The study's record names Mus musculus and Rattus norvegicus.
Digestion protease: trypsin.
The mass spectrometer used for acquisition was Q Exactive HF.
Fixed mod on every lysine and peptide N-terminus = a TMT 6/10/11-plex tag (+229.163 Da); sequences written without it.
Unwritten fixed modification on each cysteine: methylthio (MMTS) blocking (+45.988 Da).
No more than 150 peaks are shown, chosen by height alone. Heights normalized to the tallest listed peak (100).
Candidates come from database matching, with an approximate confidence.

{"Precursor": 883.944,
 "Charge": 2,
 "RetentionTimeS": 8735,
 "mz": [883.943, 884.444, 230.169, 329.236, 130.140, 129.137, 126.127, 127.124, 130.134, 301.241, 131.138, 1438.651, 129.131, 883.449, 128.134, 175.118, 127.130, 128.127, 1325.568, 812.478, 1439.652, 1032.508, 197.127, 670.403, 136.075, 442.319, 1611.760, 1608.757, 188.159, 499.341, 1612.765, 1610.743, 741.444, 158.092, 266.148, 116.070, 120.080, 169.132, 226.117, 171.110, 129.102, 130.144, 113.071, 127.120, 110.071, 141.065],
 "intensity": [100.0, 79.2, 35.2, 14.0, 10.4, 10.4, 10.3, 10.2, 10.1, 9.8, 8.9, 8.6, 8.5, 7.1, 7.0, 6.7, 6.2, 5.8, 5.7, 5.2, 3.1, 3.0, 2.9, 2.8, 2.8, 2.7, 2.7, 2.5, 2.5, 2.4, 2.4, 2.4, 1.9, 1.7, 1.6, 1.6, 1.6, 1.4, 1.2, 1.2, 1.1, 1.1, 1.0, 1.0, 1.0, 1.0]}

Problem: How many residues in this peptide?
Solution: 16 residues long.

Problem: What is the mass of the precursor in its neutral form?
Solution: First m/z − 1.00728, then × 2: 1765.873 Da.

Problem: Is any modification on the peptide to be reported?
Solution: No modification to report.

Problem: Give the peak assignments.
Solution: [(175.12, "y(1) +R"), (1325.57, "y(14)"), (1438.65, "y(15) +L"), (329.24, "b(1) +V"), (442.32, "b(2) +L"), (499.34, "b(3) +G"), (670.40, "b(6) +GGG"), (741.44, "b(7) +A"), (812.48, "b(8) +A"), (1032.51, "b(10) +CA"), (158.09, "y(1)-NH3"), (301.24, "a(1)"), (883.94, "prec++"), (169.13, "internal PV-CO"), (171.11, "internal LG"), (197.13, "internal PV"), (136.08, "imm(Y)"), (230.17, "tag ion"), (126.13, "tag reporter"), (127.12, "tag reporter"), (127.12, "tag reporter"), (127.13, "tag reporter"), (128.13, "tag reporter"), (128.13, "tag reporter"), (129.13, "tag reporter"), (129.14, "tag reporter"), (130.13, "tag reporter"), (130.14, "tag reporter"), (130.14, "tag reporter"), (131.14, "tag reporter"), (884.44, "prec++ iso1"), (1439.65, "y(15) iso1")]

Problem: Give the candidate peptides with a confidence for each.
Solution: VLGGGGAACAPVSNYR (high)

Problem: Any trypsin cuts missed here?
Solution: Missed cleavages: none.

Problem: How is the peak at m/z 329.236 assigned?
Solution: You are looking at b(1) at m/z 329.236, which corresponds to the first residue (V), charge 1+.